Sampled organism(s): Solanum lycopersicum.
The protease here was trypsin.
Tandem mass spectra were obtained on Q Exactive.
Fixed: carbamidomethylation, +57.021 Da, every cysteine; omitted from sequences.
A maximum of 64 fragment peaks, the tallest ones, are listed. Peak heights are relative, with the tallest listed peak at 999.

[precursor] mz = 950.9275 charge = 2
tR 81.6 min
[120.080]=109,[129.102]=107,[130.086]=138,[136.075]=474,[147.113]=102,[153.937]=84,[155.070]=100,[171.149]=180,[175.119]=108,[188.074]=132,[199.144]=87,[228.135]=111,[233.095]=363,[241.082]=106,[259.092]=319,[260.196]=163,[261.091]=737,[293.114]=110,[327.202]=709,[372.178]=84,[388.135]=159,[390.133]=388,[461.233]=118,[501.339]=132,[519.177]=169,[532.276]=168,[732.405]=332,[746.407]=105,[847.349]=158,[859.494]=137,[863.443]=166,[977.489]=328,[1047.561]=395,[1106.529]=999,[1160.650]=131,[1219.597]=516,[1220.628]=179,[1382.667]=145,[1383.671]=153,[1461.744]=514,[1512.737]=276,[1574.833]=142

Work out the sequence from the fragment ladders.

The precursor sits at m/z 950.9275 with charge 2+, so the neutral mass is 1899.840 Da.

Series: y; read from: C-terminus; start: water plus a proton (19.018):
y1 147.113: +128.095 = K
y2 260.196: +113.083 = L/I
y4 501.339: +241.143 = a gap, perhaps L/I + Q
y6 732.405: +231.066 = a gap, perhaps A + C(+57.02)
y7 863.443: +131.038 = M
y8 977.489: +114.046 = N
y9 1106.529: +129.040 = E
y10 1219.597: +113.068 = L/I
y11 1382.667: +163.070 = Y
The whole peptide (MH+) lies 518.18 above the last y ion, matching an unassigned stretch

b ions in order from the N-terminus, measured from a proton (1.007):
b2 261.091: +260.084 = a gap, perhaps E + M
b3 390.133: +129.042 = E
b4 519.177: +129.044 = E

Together the steps give [260.084 Da]EEYLENM[231.066 Da][241.143 Da]LK, with each open stretch written as its mass. I and L are not distinguished.

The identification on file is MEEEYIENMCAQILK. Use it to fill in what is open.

260.084 Da is ME, whose residues add up to 260.083.
231.066 Da is C[Carbamidomethyl]A, whose residues add up to 231.068.
241.143 Da is QI, whose residues add up to 241.143.
The whole peptide comes to 1899.842 Da, against 1899.840 measured.

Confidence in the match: secure
Labelled peaks: 129.102 is y1-H2O | 130.086 is y1-NH3 | 136.075 is imm. Y | 147.113 is y1 | 233.095 is a2 | 241.082 is EE-H2O internal | 259.092 is EE internal | 260.196 is y2 | 261.091 is b2 | 293.114 is EY internal | 388.135 is EEE internal | 390.133 is b3 | 501.339 is y4 | 519.177 is b4 | 732.405 is y6 | 863.443 is y7 | 977.489 is y8 | 1106.529 is y9 | 1219.597 is y10 | 1382.667 is y11 | 1383.671 is y11 13C
Likely co-fragmented peptide: VVQLGDEISTLTLADAQK/2 at m/z 951.01, with 199.144 is b2 | 327.202 is b3 | 461.233 is y4 | 746.407 is y7 | 1047.561 is y10 | 1160.650 is y11 | 1461.744 is y14 | 1574.833 is y15